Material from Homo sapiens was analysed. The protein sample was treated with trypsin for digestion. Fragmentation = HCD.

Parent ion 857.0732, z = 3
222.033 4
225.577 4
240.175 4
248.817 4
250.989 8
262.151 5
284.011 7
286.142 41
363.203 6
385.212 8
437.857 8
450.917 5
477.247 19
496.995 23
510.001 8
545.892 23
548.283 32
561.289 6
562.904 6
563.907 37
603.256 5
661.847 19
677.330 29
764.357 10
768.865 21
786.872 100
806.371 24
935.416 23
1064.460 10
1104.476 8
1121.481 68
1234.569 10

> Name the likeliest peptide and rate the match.
GDLVYSEIQTTQLGEEEEANTSR [high]

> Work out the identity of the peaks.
[(1121.481, "y10+"), (286.142, "b3+"), (548.283, "y5+"), (677.330, "y6+"), (806.371, "y7+"), (935.416, "y8+"), (477.247, "y4+"), (764.357, "b7+"), (1234.569, "y11+"), (1064.460, "y9+"), (385.212, "b4+"), (363.203, "y3+"), (262.151, "y2+")]

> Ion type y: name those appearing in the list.
y2, y3, y4, y5, y6, y7, y8, y9, y10 and y11.

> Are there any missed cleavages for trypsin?
Zero missed sites.

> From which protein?
Fc receptor-like protein 4 (FCRL4, Q96PJ5), residues 459 to 481.